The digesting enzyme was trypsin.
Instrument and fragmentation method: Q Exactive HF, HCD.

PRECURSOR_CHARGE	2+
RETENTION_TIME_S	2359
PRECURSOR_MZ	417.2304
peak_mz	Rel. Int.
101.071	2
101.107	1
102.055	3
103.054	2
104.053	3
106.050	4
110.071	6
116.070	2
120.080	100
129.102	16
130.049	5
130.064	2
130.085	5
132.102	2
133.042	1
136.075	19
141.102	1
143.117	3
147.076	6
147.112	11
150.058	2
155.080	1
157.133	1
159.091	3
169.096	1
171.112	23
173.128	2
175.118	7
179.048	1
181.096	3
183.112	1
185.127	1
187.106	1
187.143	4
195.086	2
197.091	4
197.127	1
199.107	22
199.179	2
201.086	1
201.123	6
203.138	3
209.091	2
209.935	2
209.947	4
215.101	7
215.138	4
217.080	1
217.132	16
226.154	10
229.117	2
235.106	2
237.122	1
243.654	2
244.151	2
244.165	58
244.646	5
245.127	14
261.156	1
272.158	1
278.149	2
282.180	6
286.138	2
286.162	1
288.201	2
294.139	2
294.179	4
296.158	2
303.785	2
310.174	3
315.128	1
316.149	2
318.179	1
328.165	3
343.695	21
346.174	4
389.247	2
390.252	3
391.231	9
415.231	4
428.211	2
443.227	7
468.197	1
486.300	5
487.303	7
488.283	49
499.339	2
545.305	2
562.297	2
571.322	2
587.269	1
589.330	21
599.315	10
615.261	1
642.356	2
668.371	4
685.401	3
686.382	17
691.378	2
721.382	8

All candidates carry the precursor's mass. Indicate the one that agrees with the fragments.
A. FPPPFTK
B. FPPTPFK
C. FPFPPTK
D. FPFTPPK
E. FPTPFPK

FPTPFPK, choice E. Matching the b and y ions to the spectrum gives 5 for A, 8 for B, 5 for C, 6 for D and 11 for E.

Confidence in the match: high, 99%
Peak identities:
  147.112 y1
  244.165 y2
  391.231 y3
  488.283 y4
  244.646 y4²⁺
  589.330 y5
  686.382 y6
  343.695 y6²⁺
  245.127 b2
  346.174 b3
  443.227 b4
  129.102 y1-H2O
  130.085 y1-NH3
  226.154 y2-H2O
  571.322 y5-H2O
  286.162 y5-H2O²⁺
  668.371 y6-H2O
  328.165 b3-H2O
  217.132 a2
  318.179 a3
  415.231 a4
  171.112 internal PT-CO
  181.096 internal PT-H2O
  199.107 internal PT
  278.149 internal PTP-H2O
  296.158 internal PTP
  101.107 Imm-K
  120.080 Imm-F